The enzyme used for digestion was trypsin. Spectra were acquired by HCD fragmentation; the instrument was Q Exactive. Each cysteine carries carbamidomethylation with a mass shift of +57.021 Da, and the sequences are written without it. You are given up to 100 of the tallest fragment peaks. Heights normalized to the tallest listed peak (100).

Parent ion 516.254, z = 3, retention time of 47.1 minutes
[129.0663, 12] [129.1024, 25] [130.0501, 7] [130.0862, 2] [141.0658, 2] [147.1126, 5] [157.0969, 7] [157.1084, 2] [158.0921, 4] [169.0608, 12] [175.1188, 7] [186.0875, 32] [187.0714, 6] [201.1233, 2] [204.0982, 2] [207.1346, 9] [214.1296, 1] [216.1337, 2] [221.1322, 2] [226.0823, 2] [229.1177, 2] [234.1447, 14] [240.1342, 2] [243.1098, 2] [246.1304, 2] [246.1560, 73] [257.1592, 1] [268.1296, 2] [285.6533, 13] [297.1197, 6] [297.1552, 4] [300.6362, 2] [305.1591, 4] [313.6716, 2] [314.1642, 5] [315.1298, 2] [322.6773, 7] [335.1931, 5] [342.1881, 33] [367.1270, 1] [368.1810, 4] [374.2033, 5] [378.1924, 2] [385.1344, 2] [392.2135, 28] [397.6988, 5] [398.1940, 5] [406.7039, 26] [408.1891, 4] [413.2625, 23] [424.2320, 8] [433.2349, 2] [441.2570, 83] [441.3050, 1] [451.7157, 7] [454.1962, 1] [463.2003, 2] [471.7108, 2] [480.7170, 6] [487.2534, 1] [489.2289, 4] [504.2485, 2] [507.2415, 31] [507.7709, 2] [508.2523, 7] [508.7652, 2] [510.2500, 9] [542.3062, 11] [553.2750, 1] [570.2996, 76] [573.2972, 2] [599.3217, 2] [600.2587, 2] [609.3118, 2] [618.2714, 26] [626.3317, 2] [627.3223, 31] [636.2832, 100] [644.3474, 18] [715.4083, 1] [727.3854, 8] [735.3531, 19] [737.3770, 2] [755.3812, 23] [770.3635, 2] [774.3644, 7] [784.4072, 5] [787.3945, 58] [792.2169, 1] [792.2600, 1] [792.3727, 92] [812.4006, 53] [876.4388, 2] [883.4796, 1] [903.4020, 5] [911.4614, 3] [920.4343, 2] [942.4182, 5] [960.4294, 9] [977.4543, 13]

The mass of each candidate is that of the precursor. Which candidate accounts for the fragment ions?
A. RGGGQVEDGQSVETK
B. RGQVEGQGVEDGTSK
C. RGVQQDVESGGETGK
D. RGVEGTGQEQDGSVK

B, namely RGQVEGQGVEDGTSK. Count of matched b and y ions: 2 for A, 25 for B, 6 for C and 2 for D.

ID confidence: 99%
Peaks accounted for: [(129.1024, "y1-H2O"), (130.0862, "y1-NH3"), (147.1126, "y1"), (157.0969, "int(GV)"), (158.0921, "int(GQ-CO)"), (169.0608, "int(EG-H2O)"), (186.0875, "int(GQ)"), (187.0714, "int(EG)"), (201.1233, "int(VE-CO)"), (214.1296, "b2"), (216.1337, "y2-H2O"), (221.1322, "b4++"), (229.1177, "int(VE)"), (234.1447, "y2"), (243.1098, "int(GQG)"), (285.6533, "b5++"), (297.1197, "int(EGQ-H2O)"), (305.1591, "b6-H2O++"), (314.1642, "b6++"), (315.1298, "int(EGQ)"), (335.1931, "y3"), (342.1881, "b3"), (368.1810, "y7++"), (374.2033, "y4-H2O"), (378.1924, "b7++"), (392.2135, "y4"), (397.6988, "b8-H2O++"), (398.1940, "b8-NH3++"), (406.7039, "b8++"), (413.2625, "a4"), (424.2320, "b4-NH3"), (441.2570, "b4"), (451.7157, "y9-H2O++"), (480.7170, "y10-NH3++"), (489.2289, "y10++"), (507.2415, "y5"), (510.2500, "precursor-H2O+++"), (542.3062, "a5"), (553.2750, "b5-NH3"), (570.2996, "b5"), (599.3217, "a6"), (609.3118, "b6-H2O"), (618.2714, "y6-H2O"), (627.3223, "b6"), (636.2832, "y6"), (727.3854, "a7"), (735.3531, "y7"), (755.3812, "b7"), (774.3644, "y8-H2O"), (784.4072, "a8"), (792.3727, "y8"), (812.4006, "b8"), (883.4796, "a9"), (903.4020, "y9-NH3"), (911.4614, "b9"), (920.4343, "y9"), (960.4294, "y10-NH3"), (977.4543, "y10")]